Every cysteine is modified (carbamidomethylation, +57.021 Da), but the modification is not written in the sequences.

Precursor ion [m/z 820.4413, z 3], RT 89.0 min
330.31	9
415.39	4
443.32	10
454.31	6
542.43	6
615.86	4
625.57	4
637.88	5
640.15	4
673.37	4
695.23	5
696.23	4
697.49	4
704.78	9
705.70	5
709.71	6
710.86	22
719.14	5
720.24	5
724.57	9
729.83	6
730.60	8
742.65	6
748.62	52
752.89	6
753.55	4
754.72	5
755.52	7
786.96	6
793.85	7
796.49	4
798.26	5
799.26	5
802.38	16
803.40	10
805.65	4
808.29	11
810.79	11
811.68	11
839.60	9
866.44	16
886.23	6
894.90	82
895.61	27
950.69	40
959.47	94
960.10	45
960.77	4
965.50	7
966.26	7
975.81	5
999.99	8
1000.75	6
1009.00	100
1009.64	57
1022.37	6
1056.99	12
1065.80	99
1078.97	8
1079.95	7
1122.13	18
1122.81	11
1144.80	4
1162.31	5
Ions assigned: 454.31 (y4+) | 625.57 (y6+ +NG) | 724.57 (y7+ +V) | 839.60 (y8+ +D) | 975.81 (y9+ +K(+8)) | 866.44 (y15++) | 894.90 (y16++ +G) | 959.47 (y17++ +E) | 1009.00 (y18++ +V) | 1065.80 (y19++ +L) | 710.86 (y19+++) | 1122.13 (y20++ +I) | 748.62 (y20+++) | 330.31 (b3+ +TDI) | 443.32 (b4+ +L) | 542.43 (b5+ +V) | 810.79 (b14++) | 808.29 (y14-H2O++) | 950.69 (y17-H2O++) | 802.38 (b14-H2O++ or b14-NH3++)
Proposed peptide: TDILVEGVQDDK(+8)YK(+8)DVNGLVSK(+8) (99%)
Chemical formula: C88[13C]18H175N21[15N]6O38; Mass error: +0.1 ppm; Share of listed intensity explained: 62%; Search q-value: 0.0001; Measured neutral mass: 2458.302 Da; Stretches of unproven order: T1-D2, V8-Y13, N17-G18, L19-K22

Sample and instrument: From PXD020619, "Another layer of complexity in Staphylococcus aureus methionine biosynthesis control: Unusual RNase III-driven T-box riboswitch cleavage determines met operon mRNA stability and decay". Taxon: Staphylococcus aureus subsp. aureus str. Newman. Protease: trypsin. Fragmentation used: CID. Expect fragment mass errors of up to 0.5 m/z.